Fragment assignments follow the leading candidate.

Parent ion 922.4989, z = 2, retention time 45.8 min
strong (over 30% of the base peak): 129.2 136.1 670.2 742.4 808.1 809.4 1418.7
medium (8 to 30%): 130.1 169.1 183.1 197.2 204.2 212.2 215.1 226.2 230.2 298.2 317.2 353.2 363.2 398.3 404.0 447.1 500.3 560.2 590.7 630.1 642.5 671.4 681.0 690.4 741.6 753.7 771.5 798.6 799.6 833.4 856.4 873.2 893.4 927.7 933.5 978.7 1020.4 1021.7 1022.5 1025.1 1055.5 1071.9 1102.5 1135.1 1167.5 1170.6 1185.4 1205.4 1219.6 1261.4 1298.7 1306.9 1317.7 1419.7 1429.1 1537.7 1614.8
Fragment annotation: y2 (204.2), y3 (317.2), y7 (742.4), y8 (856.4), y10 (1055.5), y11 (1170.6), y12 (1317.7), y13 (1418.7), y15 (1614.8), y15 2+ (808.1), b2 (230.2), b10 (1102.5), y1-H2O (129.2), b2-H2O (212.2), b7-H2O (771.5), a4 (398.3), y13 iso1 (1419.7)
Proposed peptide: TKPVTFDQANPSQILGK (0.99)
Precursor error: -0.4 ppm; Observed mass: 1842.983 Da; Order not fixed by the main ion series: T1-K2, P3-V4, Q8-A9, P11-I14, G16-K17

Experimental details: Taxonomy: Xenopus laevis. The sample: material: egg extract; extract: biotinylated H3.3 N-terminal tail peptide pull-down, streptavidin beads. Enzymatic digestion was performed using trypsin. Instrument: Orbitrap Fusion (fragmentation by HCD). Fragment masses are of low resolution, good to about 0.5 m/z.